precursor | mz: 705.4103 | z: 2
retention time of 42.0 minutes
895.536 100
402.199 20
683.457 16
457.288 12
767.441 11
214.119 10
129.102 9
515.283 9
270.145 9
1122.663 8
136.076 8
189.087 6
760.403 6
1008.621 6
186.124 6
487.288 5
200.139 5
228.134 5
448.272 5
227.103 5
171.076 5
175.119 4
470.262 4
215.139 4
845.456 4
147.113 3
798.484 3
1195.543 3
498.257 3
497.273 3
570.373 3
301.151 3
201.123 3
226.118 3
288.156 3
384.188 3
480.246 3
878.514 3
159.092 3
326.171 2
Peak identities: [(129.10, "y1-H2O"), (147.11, "y1"), (171.08, "b2-H2O"), (186.12, "int VN-CO"), (189.09, "b2"), (200.14, "int NI-CO"), (214.12, "int VN"), (228.13, "int NI"), (270.15, "b3-H2O"), (288.16, "b3"), (301.15, "int SVN"), (326.17, "int IPD"), (384.19, "b4-H2O"), (402.20, "b4"), (448.27, "y8^2+"), (457.29, "y4"), (487.29, "a5"), (497.27, "b5-H2O"), (498.26, "b5-NH3"), (515.28, "b5"), (570.37, "y5"), (683.46, "y6"), (798.48, "y7"), (878.51, "y8-NH3"), (895.54, "y8"), (1008.62, "y9"), (1122.66, "y10")]
Best candidate: TSVNIPDLLPGRK
Est. probability: 99%
Modified residues: none; Molecular formula: C62H108N18O19; Precursor error: +1.6 ppm; Share of listed intensity explained: 82%; Bonds covered: 9 of 12; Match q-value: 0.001; From protein: Fibronectin (FN1, P02751); Protein positions: 773-785; Species: Homo sapiens; Measured neutral mass: 1408.806 Da; Residues the ladder does not order: T1-S2, P10-R12

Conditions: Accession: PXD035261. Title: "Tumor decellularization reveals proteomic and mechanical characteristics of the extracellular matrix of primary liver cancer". Species sampled: Homo sapiens. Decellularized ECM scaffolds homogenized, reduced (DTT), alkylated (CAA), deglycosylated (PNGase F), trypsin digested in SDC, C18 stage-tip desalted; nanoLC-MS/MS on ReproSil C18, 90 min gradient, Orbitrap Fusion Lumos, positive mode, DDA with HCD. Digestion was done with trypsin. How were the spectra acquired? On Orbitrap Fusion Lumos, using HCD.